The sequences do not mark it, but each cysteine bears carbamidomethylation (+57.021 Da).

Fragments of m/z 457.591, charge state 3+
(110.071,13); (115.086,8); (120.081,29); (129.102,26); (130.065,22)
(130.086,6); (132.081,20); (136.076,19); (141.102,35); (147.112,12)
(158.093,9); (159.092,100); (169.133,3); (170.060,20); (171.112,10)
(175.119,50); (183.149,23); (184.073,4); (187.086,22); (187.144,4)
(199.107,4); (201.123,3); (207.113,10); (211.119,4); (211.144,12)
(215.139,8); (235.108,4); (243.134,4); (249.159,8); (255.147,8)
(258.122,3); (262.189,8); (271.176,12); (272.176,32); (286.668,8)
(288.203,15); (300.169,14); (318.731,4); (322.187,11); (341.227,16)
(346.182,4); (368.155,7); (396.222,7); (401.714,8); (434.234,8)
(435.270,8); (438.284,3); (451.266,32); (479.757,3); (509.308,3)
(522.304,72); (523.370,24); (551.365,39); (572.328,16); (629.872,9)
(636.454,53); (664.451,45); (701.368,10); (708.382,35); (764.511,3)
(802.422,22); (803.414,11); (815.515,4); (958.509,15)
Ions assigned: 175.119 is y1 +R; 322.187 is y2 +F; 435.270 is y3 +L; 572.328 is y4 +H; 286.668 is y4 2+; 701.368 is y5 +E; 802.422 is y6 +T; 401.714 is y6 2+; 958.509 is y8 +GV; 479.757 is y8 2+; 300.169 is b2 +LW; 158.093 is y1-NH3; 272.176 is a2; 368.155 is internal TEH; 110.071 is immonium H; 120.081 is immonium F; 159.092 is immonium W
Assignment: LWLGVTEHLFR
Match probability: 98%
Modifications: none | Matched intensity: 33% | Backbone bonds with an ion: 8 of 10 | Protein: Prephenate dehydrogenase [NADP(+)] (NCU00468, U9W564) | Protein positions: 355-365 | Protein's organism: Neurospora crassa | Measured neutral mass: 1369.751 Da

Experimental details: The specimen is from Neurospora crassa. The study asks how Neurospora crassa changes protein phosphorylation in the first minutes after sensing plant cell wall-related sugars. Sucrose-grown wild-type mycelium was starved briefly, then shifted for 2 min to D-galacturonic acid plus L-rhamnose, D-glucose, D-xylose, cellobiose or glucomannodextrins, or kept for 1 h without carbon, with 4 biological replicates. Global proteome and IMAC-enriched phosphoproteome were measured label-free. Conditions of this sample: strain: FGSC 2489; genotype: wild type; medium: Vogel's salts, pre-grown on 2% sucrose; treatment: glucomannodextrins; dose: 2 mM; time: 2 minute. Digestion was done with trypsin. The mass spectrometer used for acquisition was Q Exactive.